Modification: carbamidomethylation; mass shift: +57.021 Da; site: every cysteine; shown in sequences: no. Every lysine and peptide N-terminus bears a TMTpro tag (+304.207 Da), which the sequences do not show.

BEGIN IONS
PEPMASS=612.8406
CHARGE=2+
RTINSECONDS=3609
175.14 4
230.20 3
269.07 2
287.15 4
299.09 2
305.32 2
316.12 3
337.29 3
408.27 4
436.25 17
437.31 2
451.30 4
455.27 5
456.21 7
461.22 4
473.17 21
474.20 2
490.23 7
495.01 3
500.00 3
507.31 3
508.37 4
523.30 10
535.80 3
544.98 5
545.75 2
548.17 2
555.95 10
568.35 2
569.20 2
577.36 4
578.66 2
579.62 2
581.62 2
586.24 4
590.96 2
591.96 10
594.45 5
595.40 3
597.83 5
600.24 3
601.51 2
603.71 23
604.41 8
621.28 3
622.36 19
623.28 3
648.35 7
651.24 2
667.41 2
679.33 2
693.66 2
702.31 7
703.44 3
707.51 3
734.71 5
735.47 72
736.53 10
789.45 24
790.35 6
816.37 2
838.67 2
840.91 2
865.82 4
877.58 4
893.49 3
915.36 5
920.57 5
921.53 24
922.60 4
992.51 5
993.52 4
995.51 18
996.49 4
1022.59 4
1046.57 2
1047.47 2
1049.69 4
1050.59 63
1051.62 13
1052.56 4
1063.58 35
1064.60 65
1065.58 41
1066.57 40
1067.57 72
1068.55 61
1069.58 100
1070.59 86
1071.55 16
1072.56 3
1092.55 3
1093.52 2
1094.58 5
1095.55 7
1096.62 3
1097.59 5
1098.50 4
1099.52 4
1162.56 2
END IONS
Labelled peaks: b4 = 735.47 | b6 = 1050.59 | y6 = 789.45 | b5 = 921.53 | p-H2O++ = 603.71 | y3-NH3 = 473.17 | b3 = 622.36 | b1 = 436.25 | b6 13C = 1051.62 | b4 13C = 736.53 | b2 = 523.30 | y3 = 490.23 | y5 = 702.31 | y6 13C = 790.35 | a3 = 594.45 | y2-NH3 = 287.15 | a6 = 1022.59 | y1 = 175.14 | b5 13C = 922.60 | a1 = 408.27 | a5 = 893.49 | a4 = 707.51 | b3 13C = 623.28 | y5 13C = 703.44 | y3-NH3 13C = 474.20 | b1 13C = 437.31
Top hit: MSVIWER
Match probability: 99%
Mods: only the fixed ones; Precursor mass error: +0.8 ppm; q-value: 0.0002; Source protein: Dihydropyrimidinase-related protein 5 (DPYSL5, Q9BPU6); Position in protein: 355-361; Precursor neutral mass: 1223.667 Da

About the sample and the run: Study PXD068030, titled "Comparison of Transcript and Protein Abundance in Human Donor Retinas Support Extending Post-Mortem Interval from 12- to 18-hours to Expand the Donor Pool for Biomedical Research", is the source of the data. Sample species: Homo sapiens. The study tested whether extending the post-mortem interval from 12 to 18 hours changes transcript and protein abundance in human donor retinas. Paired eyes from 7 donors were used: the right eye retina was preserved at 12 hours and the left eye at 18 hours. Proteins were measured by TMTpro 16-plex quantitative proteomics, with all samples in one multiplex split into high-pH fractions. Sample details: material: retina (macular punch inferior to fovea); mixed in multiplex: post-mortem interval 12 h and 18 h, 7 donors; fraction: high pH fraction 29% acetonitrile. Proteins were subjected to digestion with trypsin. The fragmentation method was CID, and the measurements were made on Orbitrap Eclipse. Expect fragment mass errors of up to 0.5 m/z.